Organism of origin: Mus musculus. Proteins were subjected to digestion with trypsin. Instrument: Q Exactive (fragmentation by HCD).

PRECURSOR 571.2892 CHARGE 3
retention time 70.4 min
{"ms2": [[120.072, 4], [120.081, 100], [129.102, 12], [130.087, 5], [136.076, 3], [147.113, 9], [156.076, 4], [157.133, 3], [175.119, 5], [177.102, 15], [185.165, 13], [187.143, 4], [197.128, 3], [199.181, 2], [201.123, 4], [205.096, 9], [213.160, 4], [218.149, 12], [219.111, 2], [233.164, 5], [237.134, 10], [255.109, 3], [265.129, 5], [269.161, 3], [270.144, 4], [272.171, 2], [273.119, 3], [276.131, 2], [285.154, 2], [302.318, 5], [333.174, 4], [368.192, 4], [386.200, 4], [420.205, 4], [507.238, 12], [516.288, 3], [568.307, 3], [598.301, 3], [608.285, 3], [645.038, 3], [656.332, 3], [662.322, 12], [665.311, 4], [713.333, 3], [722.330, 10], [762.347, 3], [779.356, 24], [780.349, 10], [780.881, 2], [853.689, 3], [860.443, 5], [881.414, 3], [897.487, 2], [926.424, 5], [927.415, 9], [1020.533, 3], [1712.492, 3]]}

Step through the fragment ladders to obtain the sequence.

The precursor has m/z 571.2892 and charge 3+, which gives a neutral mass of 1710.846 Da.

y series, read from the C-terminus, starting from water plus a proton (19.018):
y1 147.113: +128.095 = K
y2 218.149: +71.036 = A
y3 333.174: +115.025 = D
y4 420.205: +87.031 = S
y5 507.238: +87.033 = S
y6 608.285: +101.047 = T
y7 665.311: +57.026 = G
y8 722.330: +57.019 = G
y9 779.356: +57.026 = G
y10 926.424: +147.068 = F
Between the last y ion and the whole peptide (MH+): 785.43 = an unresolved gap

b ions read from the N-terminal end; the starting point is a proton (1.007):
b? 285.154: +284.147 = a mass that would fit F + H, or Q + R
b? 386.200: +101.046 = T

Given the precursor mass, the b ion at 386.200 and the y ion at 926.424 break bonds that are 400.24 apart: an unresolved gap

Partial sequence: [284.147]T[400.24]FGGGTSSDAK.

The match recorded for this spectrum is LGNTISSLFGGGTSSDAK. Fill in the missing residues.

LGN accounts for the 284.147 gap (calc. 284.148).
ISSL accounts for the 400.24 gap (calc. 400.232).
The whole peptide comes to 1710.842 Da, against 1710.846 measured.

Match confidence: confident
Fragment assignments:
  120.081 immonium F
  129.102 y1-H2O
  130.087 y1-NH3
  147.113 y1
  177.102 internal FG-CO
  201.123 y2-NH3
  205.096 internal FG
  218.149 y2
  255.109 internal GNT-H2O
  273.119 internal GNT
  285.154 b3
  333.174 y3
  368.192 b4-H2O
  386.200 b4
  420.205 y4
  507.238 y5
  568.307 b6-H2O
  608.285 y6
  656.332 b7-NH3
  665.311 y7
  722.330 y8
  779.356 y9
  926.424 y10